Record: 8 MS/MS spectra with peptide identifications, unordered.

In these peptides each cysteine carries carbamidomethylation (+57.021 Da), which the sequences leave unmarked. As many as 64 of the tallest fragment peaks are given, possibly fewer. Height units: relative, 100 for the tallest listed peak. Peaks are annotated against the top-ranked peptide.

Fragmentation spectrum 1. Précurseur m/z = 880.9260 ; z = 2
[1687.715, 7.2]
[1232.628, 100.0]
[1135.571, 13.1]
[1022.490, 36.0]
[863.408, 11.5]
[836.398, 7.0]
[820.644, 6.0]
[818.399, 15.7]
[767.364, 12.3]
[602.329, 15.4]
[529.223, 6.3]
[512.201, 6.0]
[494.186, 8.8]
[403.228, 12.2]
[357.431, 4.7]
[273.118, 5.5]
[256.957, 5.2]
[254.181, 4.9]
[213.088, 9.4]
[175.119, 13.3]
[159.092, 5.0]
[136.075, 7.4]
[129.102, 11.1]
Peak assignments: 175.119 -> y1, 213.088 -> b2, 512.201 -> b5-NH3, 529.223 -> b5, 602.329 -> y5, 818.399 -> y7, 1022.490 -> y9, 1135.571 -> y10, 1232.628 -> y11
Potential peptides:
- PDTTNPIGFTDANELR | high, 90%
Modified residues: none; Error: -0.1 ppm; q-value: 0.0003; Order taken from the database: P1-D2, T3-N5, G8-F9, T10-D11, A12-L15

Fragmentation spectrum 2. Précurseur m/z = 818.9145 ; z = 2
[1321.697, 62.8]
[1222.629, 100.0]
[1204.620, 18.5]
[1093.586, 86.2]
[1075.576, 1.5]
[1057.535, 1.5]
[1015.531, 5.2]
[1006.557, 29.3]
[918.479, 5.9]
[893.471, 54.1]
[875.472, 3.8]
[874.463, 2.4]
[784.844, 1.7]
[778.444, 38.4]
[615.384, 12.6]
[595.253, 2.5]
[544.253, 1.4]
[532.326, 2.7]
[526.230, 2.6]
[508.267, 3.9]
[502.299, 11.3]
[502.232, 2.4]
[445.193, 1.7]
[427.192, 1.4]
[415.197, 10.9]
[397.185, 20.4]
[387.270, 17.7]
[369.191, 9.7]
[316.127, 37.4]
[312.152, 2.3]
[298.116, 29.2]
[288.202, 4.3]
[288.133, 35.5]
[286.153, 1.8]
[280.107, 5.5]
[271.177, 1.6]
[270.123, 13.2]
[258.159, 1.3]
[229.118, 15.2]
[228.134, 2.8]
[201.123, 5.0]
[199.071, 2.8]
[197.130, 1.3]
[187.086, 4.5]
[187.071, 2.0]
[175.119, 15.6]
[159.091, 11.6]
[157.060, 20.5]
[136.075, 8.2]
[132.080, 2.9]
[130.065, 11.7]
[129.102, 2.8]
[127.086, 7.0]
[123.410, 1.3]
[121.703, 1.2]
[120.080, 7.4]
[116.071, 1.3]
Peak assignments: 136.075 -> immonium Y, 159.091 -> immonium W, 175.119 -> y1, 201.123 -> int SL, 229.118 -> int VE, 258.159 -> int WV-CO, 271.177 -> y2-NH3, 286.153 -> int WV, 288.133 -> a2, 288.202 -> y2, 298.116 -> b2-H2O, 316.127 -> b2, 387.270 -> y3, 397.185 -> b3-H2O, 415.197 -> b3, 445.193 -> int ESLD, 502.232 -> int WVES, 502.299 -> y4, 526.230 -> b4-H2O, 615.384 -> y5, 778.444 -> y6, 893.471 -> y7, 1006.557 -> y8, 1075.576 -> y9-H2O, 1093.586 -> y9, 1204.620 -> y10-H2O, 1222.629 -> y10, 1321.697 -> y11
Potential peptides:
- EWVESLDYLDVLR | very high, 99%
Modified residues: none; Error: +0.0 ppm; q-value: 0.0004; Order taken from the database: E1-W2

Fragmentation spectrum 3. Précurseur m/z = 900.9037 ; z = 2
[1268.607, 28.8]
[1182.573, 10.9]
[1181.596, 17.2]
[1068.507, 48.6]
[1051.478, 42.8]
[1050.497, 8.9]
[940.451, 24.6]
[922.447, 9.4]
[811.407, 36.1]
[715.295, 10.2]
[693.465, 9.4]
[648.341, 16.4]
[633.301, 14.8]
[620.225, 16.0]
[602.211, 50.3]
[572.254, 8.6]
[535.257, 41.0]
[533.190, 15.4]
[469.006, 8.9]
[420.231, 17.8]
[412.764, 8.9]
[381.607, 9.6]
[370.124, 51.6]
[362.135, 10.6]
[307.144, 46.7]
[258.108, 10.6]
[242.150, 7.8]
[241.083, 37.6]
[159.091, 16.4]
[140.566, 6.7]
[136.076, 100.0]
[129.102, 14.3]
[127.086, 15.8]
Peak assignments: 129.102 -> y1-H2O, 136.076 -> immonium Y, 241.083 -> b2, 242.150 -> int LQ, 258.108 -> int QE, 307.144 -> y2, 370.124 -> b3, 420.231 -> y3, 533.190 -> b4, 535.257 -> y4, 602.211 -> b5-H2O, 620.225 -> b5, 648.341 -> y5, 715.295 -> b6-H2O, 811.407 -> y6, 922.447 -> y7-H2O, 940.451 -> y7, 1050.497 -> y8-H2O, 1051.478 -> y8-NH3, 1068.507 -> y8, 1181.596 -> y9, 1268.607 -> y10
Potential peptides:
- [-17.0265]-QEEYSLQEYLDLCK | very high, 99%
Modified residues: cyclisation to pyroglutamate on the N-terminus; Error: +0.3 ppm; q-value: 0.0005; Order taken from the database: Q1-E2, C13-K14

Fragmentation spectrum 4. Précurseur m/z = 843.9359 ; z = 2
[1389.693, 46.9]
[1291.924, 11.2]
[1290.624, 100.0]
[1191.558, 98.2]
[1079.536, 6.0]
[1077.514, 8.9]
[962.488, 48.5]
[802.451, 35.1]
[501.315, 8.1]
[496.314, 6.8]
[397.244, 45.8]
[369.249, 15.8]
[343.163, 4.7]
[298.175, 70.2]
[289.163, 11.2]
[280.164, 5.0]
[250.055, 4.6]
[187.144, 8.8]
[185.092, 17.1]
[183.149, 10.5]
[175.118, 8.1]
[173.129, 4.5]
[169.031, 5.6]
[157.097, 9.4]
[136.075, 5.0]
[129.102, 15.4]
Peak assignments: 157.097 -> a2, 175.118 -> y1, 185.092 -> b2, 280.164 -> b3-H2O, 289.163 -> y2, 298.175 -> b3, 369.249 -> a4, 397.244 -> b4, 496.314 -> b5, 501.315 -> y4, 802.451 -> y7, 962.488 -> y8, 1077.514 -> y9, 1191.558 -> y10, 1290.624 -> y11, 1389.693 -> y12
Potential peptides:
- SPIVVNDCPGFLVNR | very high, 99%
Modified residues: only the fixed ones; Error: +0.8 ppm; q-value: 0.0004; Order taken from the database: S1-P2, P9-F11, L12-V13

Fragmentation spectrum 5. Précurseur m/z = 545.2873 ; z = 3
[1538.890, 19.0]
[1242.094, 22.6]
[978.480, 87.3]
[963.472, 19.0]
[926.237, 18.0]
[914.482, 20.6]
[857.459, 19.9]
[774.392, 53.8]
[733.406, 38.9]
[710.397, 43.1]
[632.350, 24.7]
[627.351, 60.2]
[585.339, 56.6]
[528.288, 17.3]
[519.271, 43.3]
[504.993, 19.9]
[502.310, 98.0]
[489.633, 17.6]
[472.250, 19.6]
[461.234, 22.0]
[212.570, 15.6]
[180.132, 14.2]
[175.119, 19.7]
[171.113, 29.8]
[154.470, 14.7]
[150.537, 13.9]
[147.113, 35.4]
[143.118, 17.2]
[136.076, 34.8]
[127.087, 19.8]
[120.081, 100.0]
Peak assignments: 127.087 -> b2-NH3++, 175.119 -> y1, 472.250 -> b4, 519.271 -> y4, 585.339 -> b5, 632.350 -> y5, 733.406 -> y6
Potential peptides:
- RLSDLVGCTLSAWR | high, 90%
Modified residues: only the fixed ones; Error: -0.3 ppm; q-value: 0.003; Order taken from the database: R1-D4, V6-C8, S11-W13

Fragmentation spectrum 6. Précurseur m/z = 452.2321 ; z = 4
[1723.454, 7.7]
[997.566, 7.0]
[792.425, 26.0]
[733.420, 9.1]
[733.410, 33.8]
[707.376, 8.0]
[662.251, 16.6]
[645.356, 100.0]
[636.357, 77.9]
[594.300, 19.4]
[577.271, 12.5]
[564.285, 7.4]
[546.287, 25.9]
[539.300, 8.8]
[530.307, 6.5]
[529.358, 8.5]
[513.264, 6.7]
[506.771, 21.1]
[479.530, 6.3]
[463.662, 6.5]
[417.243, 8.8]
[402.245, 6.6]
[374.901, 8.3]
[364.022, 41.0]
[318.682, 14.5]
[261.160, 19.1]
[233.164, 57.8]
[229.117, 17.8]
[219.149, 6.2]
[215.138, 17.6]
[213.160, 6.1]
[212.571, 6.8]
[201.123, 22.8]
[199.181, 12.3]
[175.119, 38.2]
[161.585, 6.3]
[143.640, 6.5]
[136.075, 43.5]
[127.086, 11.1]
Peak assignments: 175.119 -> y1, 201.123 -> a2, 229.117 -> b2, 318.682 -> y6++, 539.300 -> y5, 546.287 -> b5, 636.357 -> y6, 733.410 -> y7
Potential peptides:
- VELFGEHGGFPPGGHLR | high, 90%
Modified residues: none; Error: -0.9 ppm; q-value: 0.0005; Order taken from the database: V1-E2, L3-G5, E6-F10, G13-L16

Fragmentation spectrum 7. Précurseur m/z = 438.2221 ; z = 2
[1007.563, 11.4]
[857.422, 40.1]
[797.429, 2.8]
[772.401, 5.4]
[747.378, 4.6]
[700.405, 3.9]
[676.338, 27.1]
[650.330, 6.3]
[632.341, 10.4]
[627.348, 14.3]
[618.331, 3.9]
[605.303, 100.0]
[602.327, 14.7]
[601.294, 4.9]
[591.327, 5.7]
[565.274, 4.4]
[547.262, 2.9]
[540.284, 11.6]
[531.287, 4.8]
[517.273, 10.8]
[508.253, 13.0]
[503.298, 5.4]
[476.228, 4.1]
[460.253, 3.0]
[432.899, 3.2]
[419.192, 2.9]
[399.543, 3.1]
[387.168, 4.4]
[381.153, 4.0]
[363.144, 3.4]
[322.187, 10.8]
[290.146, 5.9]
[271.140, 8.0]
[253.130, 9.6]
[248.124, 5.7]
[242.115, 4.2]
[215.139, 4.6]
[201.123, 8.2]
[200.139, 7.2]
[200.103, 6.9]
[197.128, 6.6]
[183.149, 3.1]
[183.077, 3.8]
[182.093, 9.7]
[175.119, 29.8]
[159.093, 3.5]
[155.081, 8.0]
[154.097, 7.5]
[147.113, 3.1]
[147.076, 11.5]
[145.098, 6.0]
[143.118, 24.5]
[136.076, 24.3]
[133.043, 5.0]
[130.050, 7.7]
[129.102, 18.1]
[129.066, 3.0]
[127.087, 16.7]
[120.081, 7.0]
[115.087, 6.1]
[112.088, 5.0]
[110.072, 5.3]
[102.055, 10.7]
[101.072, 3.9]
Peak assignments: 101.072 -> a1, 102.055 -> immonium E, 112.088 -> immonium R-NH3, 120.081 -> immonium F, 175.119 -> y1, 182.093 -> b2-H2O, 183.077 -> b2-NH3, 200.103 -> b2, 253.130 -> b3-H2O, 271.140 -> b3, 322.187 -> y2, 508.253 -> y4, 605.303 -> y5, 676.338 -> y6, 747.378 -> y7
Potential peptides:
- QAAPGEFR | very high, 99%
Modified residues: none; Error: -0.1 ppm; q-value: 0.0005; Order taken from the database: G5-E6

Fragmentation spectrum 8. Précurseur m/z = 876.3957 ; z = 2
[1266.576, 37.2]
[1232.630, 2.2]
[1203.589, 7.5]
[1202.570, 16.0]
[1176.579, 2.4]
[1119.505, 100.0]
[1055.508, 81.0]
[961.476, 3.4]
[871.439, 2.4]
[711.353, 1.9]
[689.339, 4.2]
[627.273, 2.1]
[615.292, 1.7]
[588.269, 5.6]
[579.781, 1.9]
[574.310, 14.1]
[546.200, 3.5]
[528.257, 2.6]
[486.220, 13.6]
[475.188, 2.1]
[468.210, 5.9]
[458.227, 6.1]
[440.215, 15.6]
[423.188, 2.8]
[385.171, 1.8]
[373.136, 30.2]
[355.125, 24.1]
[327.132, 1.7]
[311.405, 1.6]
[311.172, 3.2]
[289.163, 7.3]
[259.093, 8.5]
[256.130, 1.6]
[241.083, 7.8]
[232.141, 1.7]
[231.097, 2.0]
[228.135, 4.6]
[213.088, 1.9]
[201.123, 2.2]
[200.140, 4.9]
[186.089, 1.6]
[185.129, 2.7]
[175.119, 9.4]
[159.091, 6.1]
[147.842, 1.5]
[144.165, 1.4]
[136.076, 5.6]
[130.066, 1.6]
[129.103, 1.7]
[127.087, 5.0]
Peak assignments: 159.091 -> immonium W, 175.119 -> y1, 200.140 -> int NI-CO, 228.135 -> int NI, 231.097 -> a2, 232.141 -> y2, 241.083 -> b2-H2O, 259.093 -> b2, 289.163 -> y3, 355.125 -> b3-H2O, 373.136 -> b3, 458.227 -> a4, 468.210 -> b4-H2O, 486.220 -> b4, 546.200 -> int PM[+15.9949]WD, 574.310 -> y5, 689.339 -> y6, 1055.508 -> y9-CH4SO, 1119.505 -> y9, 1202.570 -> y10-CH4SO, 1266.576 -> y10
Potential peptides:
- EENIFPM[+15.9949]WDWVGGR | very high, 98%
Modified residues: oxidation on M7; Error: -0.3 ppm; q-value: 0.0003; Order taken from the database: P6-W8, W10-V11

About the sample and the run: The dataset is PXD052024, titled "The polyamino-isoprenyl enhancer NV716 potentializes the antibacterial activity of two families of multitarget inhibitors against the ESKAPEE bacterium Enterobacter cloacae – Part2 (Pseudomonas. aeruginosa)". The sample analysed here came from Pseudomonas aeruginosa BWHPSA046. Digested with trypsin. Spectrometer: Q Exactive Plus. These are deconvoluted peaks, so an ion of higher charge, the precursor included, can appear at its 1+ m/z.